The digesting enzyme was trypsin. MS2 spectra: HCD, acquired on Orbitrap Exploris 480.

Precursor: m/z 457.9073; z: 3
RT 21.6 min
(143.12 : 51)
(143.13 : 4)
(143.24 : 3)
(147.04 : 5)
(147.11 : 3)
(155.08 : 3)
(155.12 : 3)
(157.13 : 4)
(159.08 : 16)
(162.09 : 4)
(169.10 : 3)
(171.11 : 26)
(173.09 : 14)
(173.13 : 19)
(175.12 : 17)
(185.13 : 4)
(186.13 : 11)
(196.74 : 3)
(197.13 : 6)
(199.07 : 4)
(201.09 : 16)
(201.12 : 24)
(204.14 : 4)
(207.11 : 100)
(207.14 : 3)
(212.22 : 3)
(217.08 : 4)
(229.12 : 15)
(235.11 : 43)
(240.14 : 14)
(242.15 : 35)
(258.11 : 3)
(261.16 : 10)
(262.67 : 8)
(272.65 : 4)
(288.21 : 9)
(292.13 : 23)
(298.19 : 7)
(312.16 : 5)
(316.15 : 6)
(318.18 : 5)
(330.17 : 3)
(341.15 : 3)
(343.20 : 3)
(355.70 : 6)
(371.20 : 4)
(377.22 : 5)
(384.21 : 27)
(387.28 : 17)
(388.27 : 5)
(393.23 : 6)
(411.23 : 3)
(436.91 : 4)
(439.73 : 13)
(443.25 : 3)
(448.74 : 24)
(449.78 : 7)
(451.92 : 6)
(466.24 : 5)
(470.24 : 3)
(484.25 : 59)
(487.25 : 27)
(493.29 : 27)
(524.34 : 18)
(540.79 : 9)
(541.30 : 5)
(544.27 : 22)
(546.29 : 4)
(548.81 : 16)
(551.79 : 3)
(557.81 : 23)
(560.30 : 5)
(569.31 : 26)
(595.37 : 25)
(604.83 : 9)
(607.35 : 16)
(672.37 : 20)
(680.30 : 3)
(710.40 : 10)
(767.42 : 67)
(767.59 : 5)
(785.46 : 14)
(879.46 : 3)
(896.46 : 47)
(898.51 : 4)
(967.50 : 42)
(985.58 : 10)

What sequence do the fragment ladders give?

In neutral form, the 3+ precursor at m/z 457.9073 has a mass of 1370.700 Da.

y ions: C-terminus first, starting mass water plus a proton (19.018):
y1 175.12: +156.10 = R
y2 288.21: +113.09 = L/I
y3 387.28: +99.07 = V
y4 524.34: +137.06 = H
y5 595.37: +71.03 = A
y6 710.40: +115.03 = D
y7 767.42: +57.02 = G
y8 896.46: +129.04 = E
y9 967.50: +71.04 = A
MH+ exceeds the last y ion by 404.21, corresponding to an unresolved gap

Reading the b ions from the N-terminus, with a proton (1.007) as the start:
b2 235.11: +234.10 = a gap consistent with A + Y, or F + S, or H + P
b3 292.13: +57.02 = G

Joining the ladders at b 292.13 and y 967.50: 113.08 = L/I

These singly charged ions give only part of the sequence: <234.10>GLAEGDAHVLR. L = Leu or Ile.

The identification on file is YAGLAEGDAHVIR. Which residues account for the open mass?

234.10: YA, 234.100 by calculation
Calculated mass 1370.694 Da; observed 1370.700 Da.

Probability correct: 99%
Peak identities: 207.11 a2, 767.42 y7, 484.25 y9^2, 143.12 int(GL-CO), 896.46 y8, 235.11 b2, 967.50 y9, 242.15 int(AGL), 384.21 y7^2, 171.11 int(GL), 569.31 y11^2, 595.37 y5, 448.74 y8^2, 292.13 b3, 524.34 y4, 175.12 y1, 387.28 y3, 201.09 int(AE), 173.09 int(AE-CO), 439.73 y8-H2O^2, 710.40 y6, 288.21 y2, 604.83 y12^2, 540.79 y10^2, 262.67 y4^2, 298.19 y5^2, 355.70 y6^2, 560.30 y11-H2O^2, 157.13 int(LA-CO), 185.13 int(LA), 371.20 int(GLAE), 258.11 int(AEG)